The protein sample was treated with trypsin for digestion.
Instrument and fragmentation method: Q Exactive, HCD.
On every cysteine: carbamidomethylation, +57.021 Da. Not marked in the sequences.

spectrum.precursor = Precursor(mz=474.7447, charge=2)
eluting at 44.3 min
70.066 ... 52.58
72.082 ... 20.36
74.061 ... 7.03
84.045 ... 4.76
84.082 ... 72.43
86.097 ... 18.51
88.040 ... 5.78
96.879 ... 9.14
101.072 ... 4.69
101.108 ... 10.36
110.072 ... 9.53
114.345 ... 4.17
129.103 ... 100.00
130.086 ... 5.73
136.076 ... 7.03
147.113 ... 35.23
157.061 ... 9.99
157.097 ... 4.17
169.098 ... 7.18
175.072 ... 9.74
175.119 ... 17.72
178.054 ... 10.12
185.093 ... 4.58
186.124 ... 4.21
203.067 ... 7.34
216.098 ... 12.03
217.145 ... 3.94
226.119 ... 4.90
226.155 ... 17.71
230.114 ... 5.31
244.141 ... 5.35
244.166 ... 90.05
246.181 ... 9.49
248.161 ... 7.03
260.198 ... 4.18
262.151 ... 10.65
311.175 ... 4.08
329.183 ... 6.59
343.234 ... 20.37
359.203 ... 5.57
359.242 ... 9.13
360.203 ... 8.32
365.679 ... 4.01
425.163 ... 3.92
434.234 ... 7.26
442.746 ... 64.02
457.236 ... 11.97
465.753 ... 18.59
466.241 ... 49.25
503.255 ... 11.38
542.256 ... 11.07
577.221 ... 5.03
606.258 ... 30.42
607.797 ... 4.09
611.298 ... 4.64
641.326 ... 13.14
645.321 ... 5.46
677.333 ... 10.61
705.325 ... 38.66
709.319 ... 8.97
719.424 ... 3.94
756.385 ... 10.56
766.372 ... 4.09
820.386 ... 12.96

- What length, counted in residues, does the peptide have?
  9 residues long.

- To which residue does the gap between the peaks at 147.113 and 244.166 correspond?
  Gap: 97.053 | Match: proline (P) | Residue mass: 97.053

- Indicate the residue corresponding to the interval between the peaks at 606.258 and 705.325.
  Taking the difference yields 99.067, in agreement with valine (V), residue mass 99.068.

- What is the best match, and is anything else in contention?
  1. KGSM[Oxidation]ADVPK (99%)

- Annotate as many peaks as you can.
  70.066 = Imm-P, 72.082 = Imm-V, 84.082 = Imm-K-NH3, 88.040 = Imm-D, 101.108 = a1, 129.103 = y1-H2O, 130.086 = y1-NH3, 147.113 = y1, 169.098 = b2-NH3, 186.124 = b2, 226.155 = y2-H2O, 244.166 = y2, 343.234 = y3, 442.746 = p-CH4SO^2, 542.256 = b6-CH4SO, 606.258 = b6, 641.326 = b7-CH4SO, 677.333 = a7, 705.325 = b7, 756.385 = y8-CH4SO, 820.386 = y8

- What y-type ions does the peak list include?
  y1, y2, y3 and y8.

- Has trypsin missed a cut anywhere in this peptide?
  1 skipped, after K1.